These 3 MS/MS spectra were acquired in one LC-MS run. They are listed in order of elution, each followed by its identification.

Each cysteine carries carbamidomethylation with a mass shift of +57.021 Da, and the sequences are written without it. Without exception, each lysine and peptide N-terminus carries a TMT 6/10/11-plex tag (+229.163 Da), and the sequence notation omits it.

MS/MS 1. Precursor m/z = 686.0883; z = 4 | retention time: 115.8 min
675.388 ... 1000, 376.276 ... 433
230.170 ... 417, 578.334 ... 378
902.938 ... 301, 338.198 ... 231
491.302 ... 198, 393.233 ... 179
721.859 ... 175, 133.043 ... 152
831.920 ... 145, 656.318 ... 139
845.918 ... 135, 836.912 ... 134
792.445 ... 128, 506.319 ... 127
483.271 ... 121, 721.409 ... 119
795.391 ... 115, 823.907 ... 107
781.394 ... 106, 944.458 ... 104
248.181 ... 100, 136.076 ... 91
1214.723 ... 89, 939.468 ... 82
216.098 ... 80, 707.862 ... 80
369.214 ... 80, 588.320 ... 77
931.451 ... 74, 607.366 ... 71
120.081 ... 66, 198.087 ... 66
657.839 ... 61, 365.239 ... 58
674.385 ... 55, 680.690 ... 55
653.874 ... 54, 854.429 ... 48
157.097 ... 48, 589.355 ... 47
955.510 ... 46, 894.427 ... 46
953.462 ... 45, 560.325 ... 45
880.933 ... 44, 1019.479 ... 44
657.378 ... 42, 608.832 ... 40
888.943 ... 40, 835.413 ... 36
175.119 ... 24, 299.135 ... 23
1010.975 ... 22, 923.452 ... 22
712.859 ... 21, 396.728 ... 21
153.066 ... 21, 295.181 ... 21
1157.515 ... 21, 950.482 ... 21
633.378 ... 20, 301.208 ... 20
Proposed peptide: YLTNAYSRDEFTNTCPSDK with an M+1 precursor (0.99)
Elemental formula: C113[13C]8H184N28[15N]2O40S
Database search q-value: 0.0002
Residues whose order the peaks leave open: S7-E10
Annotated peaks:
675.388,y4
376.276,y1
230.170,cleaved tag
578.334,y3
902.938,b13²⁺
338.198,y4²⁺
491.302,y2
393.233,b1
721.859,b10²⁺
133.043,C(cam) immonium
845.918,b12²⁺
836.912,b12-H2O²⁺
792.445,b5
506.319,b2
721.409,b4
795.391,b11²⁺
944.458,b14-H2O²⁺
136.076,Y immonium
216.098,int. TN
607.366,b3
120.081,F immonium
198.087,int. TN-H2O
365.239,a1
589.355,b3-H2O
955.510,b6
894.427,b13-NH3²⁺
953.462,b14²⁺
560.325,y3-H2O
657.378,y4-H2O
835.413,y5
712.859,b10-H2O²⁺

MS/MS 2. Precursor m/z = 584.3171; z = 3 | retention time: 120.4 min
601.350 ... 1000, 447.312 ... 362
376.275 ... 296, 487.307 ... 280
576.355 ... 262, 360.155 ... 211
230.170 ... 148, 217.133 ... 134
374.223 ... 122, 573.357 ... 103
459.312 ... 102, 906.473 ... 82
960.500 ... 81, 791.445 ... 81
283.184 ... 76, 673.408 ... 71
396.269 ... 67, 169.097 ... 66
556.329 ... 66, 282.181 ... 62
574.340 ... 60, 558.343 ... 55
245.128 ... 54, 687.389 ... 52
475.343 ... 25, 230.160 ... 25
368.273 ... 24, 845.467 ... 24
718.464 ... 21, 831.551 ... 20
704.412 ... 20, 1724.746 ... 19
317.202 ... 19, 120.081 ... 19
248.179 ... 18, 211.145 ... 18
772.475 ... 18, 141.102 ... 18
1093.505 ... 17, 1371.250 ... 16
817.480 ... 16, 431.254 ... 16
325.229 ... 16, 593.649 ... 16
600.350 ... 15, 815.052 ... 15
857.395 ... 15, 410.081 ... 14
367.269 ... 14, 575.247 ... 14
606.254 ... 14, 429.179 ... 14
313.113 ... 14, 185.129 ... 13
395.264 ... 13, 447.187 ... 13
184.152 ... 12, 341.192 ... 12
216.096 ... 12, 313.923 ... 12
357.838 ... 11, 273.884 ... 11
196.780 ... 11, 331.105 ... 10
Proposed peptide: SGINPFDSQEAK (0.99)
Elemental formula: C71[13C]8H125N17[15N]2O25
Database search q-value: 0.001
Residues whose order the peaks leave open: P5-F6
Annotated peaks:
601.350,b4
447.312,y2
376.275,y1
487.307,b3
576.355,y3
360.155,int. PFD
230.170,cleaved tag
217.133,int. PF-CO
374.223,b2
573.357,a4
459.312,a3
906.473,y6
960.500,b7
791.445,y5
558.343,y3-H2O
245.128,int. PF
687.389,y4-NH3
845.467,b6
704.412,y4
317.202,b1
120.081,F immonium
817.480,a6
575.247,int. PFDSQ
447.187,int. PFDS
216.096,int. SQ

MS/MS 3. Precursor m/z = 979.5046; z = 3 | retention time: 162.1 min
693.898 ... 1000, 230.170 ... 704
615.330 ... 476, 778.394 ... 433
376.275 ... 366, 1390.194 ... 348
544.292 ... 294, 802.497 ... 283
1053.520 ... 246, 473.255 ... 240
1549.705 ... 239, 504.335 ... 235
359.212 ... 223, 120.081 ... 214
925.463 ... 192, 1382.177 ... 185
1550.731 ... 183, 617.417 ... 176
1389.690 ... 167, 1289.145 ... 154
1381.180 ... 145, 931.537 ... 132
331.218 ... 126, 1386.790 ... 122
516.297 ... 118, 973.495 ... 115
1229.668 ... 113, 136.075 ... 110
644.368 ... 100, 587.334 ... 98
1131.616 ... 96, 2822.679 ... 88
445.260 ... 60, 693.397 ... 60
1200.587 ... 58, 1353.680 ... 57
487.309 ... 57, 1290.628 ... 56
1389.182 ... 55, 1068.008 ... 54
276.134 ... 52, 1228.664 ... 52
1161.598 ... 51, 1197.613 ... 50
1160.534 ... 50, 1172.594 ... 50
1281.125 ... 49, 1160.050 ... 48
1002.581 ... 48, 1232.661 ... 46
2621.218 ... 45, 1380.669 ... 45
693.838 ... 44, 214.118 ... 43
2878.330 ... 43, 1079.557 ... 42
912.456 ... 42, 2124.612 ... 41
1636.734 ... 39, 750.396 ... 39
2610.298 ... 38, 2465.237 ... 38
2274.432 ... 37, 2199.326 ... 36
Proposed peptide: ENAAYFQFFSDVREAEGQLQK with an M+1 precursor (0.99)
Elemental formula: C127[13C]8H201N31[15N]2O40
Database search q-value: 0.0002
Residues whose order the peaks leave open: F9-D11, G17-Q18
Annotated peaks:
693.898,y10²⁺
230.170,cleaved tag
615.330,b4
778.394,b5
376.275,y1
544.292,b3
802.497,y5
1053.520,b7
473.255,b2
1549.705,b11
504.335,y2
359.212,b1
120.081,F immonium
925.463,b6
617.417,y3
1289.145,y20²⁺
931.537,y6
331.218,a1
1386.790,y10
516.297,a3
973.495,parent-NH3³⁺
136.075,Y immonium
644.368,y9²⁺
587.334,a4
1131.616,y8
445.260,a2
1200.587,b8
487.309,y2-NH3
276.134,int. FQ
1172.594,a8
1160.050,b18²⁺
1002.581,y7
1079.557,y16²⁺
750.396,a5

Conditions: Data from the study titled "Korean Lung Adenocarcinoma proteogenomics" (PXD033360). The biological material was derived from Homo sapiens. Conditions of this sample: material: lung tissue; clinical group: never-smoker lung adenocarcinoma without EGFR or ALK alteration; extract: tryptic peptides, high-pH reversed-phase fraction, global proteome; fraction: 12. The enzyme used for digestion was trypsin. Instrument: Q Exactive (fragmentation by HCD).